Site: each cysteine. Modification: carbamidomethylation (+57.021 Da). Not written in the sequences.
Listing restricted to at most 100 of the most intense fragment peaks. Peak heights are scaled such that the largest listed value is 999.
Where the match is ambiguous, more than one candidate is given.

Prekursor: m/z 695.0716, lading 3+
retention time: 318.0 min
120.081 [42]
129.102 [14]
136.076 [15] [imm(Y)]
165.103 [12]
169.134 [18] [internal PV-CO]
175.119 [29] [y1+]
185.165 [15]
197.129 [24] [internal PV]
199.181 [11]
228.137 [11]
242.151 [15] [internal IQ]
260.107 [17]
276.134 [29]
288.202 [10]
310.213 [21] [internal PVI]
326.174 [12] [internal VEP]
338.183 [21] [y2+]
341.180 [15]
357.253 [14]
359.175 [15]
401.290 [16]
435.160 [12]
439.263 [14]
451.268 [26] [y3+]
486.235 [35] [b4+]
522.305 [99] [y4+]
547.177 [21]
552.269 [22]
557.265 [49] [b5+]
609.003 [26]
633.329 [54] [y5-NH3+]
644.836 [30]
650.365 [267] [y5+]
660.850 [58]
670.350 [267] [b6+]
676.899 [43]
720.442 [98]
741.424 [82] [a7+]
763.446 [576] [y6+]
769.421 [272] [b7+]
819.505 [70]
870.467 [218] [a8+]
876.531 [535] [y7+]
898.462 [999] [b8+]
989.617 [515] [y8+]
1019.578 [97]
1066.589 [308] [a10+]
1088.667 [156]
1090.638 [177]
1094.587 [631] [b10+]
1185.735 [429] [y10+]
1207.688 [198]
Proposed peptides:
1. AREEALVEPVILIQALYR (prob. 99%)
Mods: none; Elemental formula: C95H159N25O27; Precursor error: +4.4 ppm; Bond coverage: 13 of 17; Species: Toxoplasma gondii

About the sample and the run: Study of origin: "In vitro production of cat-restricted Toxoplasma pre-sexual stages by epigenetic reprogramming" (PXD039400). Organisms in this study: Homo sapiens and Toxoplasma gondii RH. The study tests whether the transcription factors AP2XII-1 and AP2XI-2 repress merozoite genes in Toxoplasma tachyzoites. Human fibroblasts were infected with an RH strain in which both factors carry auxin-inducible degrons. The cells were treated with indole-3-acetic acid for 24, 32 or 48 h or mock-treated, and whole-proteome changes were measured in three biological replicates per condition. Proteolysis was carried out with trypsin. Recorded on Q Exactive HF.